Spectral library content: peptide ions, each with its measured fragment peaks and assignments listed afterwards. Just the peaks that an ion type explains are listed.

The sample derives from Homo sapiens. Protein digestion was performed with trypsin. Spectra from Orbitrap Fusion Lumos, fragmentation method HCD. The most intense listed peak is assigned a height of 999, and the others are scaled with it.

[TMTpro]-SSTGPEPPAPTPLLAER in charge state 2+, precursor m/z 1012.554
175.118=82 [y1]
305.214=26 [whole tag]
375.198=26 [y3]
392.246=121 [b1]
464.249=27 [internal-PPAPT]
479.278=88 [b2]
488.282=26 [y4]
552.331=33 [a3]
580.326=113 [b3]
637.347=138 [b4]
698.418=82 [y6]
835.448=98 [a6]
863.443=486 [b6]
896.519=151 [y8]
960.496=55 [b7]
967.556=47 [y9]
1003.547=109 [prec-H2O 2+]
1064.609=124 [y10]
1100.591=31 [a9]
1128.585=100 [b9]
1144.635=81 [y11-NH3]
1161.661=999 [y11]
1326.686=39 [b11]
1387.758=142 [y13]
1444.779=147 [y14]
1545.826=67 [y15]
1632.860=72 [y16]
Certainty: very high, 99%

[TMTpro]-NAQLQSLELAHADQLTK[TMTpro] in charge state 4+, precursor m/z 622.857
110.071=78 [immonium H]
209.103=65 [internal-AH]
242.149=61 [internal-QL]
305.214=67 [whole tag]
330.165=45 [internal-SLE]
419.257=433 [b1]
451.320=327 [y1]
490.294=366 [b2]
552.368=481 [y2]
558.820=138 [y7 2+]
590.358=93 [a3]
618.353=999 [b3]
650.880=56 [y9 2+]
665.452=113 [y3]
715.403=73 [y10 2+]
731.437=248 [b4]
771.944=51 [y11 2+]
776.484=55 [y4-NH3]
793.510=60 [y4]
815.460=157 [y12 2+]
848.453=64 [b13 2+]
848.955=80 [b13 2+ 13C]
859.496=53 [b5]
870.979=60 [y13-NH3 2+]
871.479=86 [y13-NH3 2+ 13C]
908.538=142 [y5]
912.482=71 [b14 2+]
912.983=100 [b14 2+ 13C]
979.574=173 [y6]
1116.633=89 [y7]
1188.664=45 [b8]
Certainty: very high, 99%

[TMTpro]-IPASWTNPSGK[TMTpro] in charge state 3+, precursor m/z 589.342
157.097=73 [internal-PS-CO]
159.092=539 [immonium W]
185.092=32 [internal-PS]
216.098=64 [internal-TN]
246.124=33 [internal-SW-CO]
256.129=41 [internal-PAS]
274.118=30 [internal-SW]
305.214=94 [whole tag]
346.717=406 [y4 2+]
390.303=152 [a1]
418.298=999 [b1]
451.320=105 [y1]
508.341=408 [y2]
558.393=34 [a3]
577.363=49 [y3-H2O]
586.388=300 [b3]
595.373=516 [y3]
655.409=197 [b4-H2O]
673.419=505 [b4]
692.425=773 [y4]
806.468=94 [y5]
841.488=31 [b5-H2O]
859.498=72 [b5]
942.535=73 [b6-H2O]
960.545=55 [b6]
1074.588=65 [b7]
Certainty: very high, 99%

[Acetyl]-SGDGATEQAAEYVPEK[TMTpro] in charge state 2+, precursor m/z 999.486
230.076=60 [internal-GDG]
231.097=18 [internal-TE]
305.214=19 [whole tag]
341.108=31 [b4-H2O]
341.145=18 [internal-TEQ-H2O]
359.119=119 [b4]
359.155=39 [internal-TEQ]
400.182=20 [internal-EQAA]
412.145=38 [b5-H2O]
430.156=147 [b5]
430.193=30 [internal-ATEQ]
451.320=163 [y1]
513.193=101 [b6-H2O]
531.204=94 [b6]
580.362=28 [y2]
642.235=120 [b7-H2O]
660.247=22 [b7]
677.415=999 [y3]
770.294=39 [b8-H2O]
776.483=145 [y4]
841.330=36 [b9-H2O]
859.341=117 [b9]
930.379=29 [b10]
939.546=58 [y5]
1068.590=36 [y6]
1069.589=40 [y6 13C]
1139.625=26 [y7]
Certainty: very high, 99%